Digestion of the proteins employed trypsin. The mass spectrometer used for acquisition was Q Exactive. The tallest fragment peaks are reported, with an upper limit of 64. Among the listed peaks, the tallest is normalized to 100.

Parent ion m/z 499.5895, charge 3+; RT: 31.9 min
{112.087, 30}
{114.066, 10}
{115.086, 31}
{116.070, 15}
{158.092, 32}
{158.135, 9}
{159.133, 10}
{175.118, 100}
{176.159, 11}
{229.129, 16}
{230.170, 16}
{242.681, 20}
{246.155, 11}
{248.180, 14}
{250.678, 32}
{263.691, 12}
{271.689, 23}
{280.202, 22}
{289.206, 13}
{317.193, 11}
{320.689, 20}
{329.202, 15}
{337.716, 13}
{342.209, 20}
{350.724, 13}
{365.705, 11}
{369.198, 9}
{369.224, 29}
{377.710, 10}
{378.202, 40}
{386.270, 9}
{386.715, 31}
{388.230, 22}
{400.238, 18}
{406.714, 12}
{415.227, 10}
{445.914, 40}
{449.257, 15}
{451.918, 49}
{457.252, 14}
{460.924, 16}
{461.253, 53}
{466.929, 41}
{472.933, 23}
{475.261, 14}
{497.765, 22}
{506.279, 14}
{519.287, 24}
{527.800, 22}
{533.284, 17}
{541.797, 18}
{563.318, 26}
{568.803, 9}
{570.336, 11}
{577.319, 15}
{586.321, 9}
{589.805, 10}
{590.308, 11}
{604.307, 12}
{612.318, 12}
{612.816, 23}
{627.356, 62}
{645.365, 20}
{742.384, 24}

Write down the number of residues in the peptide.
The peptide is 11 residues long.

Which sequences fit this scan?
#1 (tmt)-RRDDGLS(ph)AAAR, probability 99%

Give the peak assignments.
immonium R-NH3 at 112.087, y1-NH3 at 158.092, y1 at 175.118, y2-NH3 at 229.129, intact tag at 230.170, y2 at 246.155, b2 2+ at 271.689, y3 at 317.193, b3-NH3 2+ at 320.689, b3 2+ at 329.202, b4-H2O 2+ at 377.710, b4-NH3 2+ at 378.202, b1 at 386.270, b4 2+ at 386.715, y4 at 388.230, b5-NH3 2+ at 406.714, b5 2+ at 415.227, y5-H3PO4 at 457.252, p-H3PO4 3+ at 466.929, b7-H3PO4 2+ at 506.279, b8-H3PO4 2+ at 541.797, y6-H3PO4 at 570.336, b9-H3PO4 2+ at 577.319, y7-H3PO4 at 627.356, y8-H3PO4 at 742.384

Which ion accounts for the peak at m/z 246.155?
mz=246.155; ion=y2; description=the last 2 residues (AR), charge 1+

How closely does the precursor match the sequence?
Taking 499.5893 as the calculated m/z, the error equals +0.5 ppm.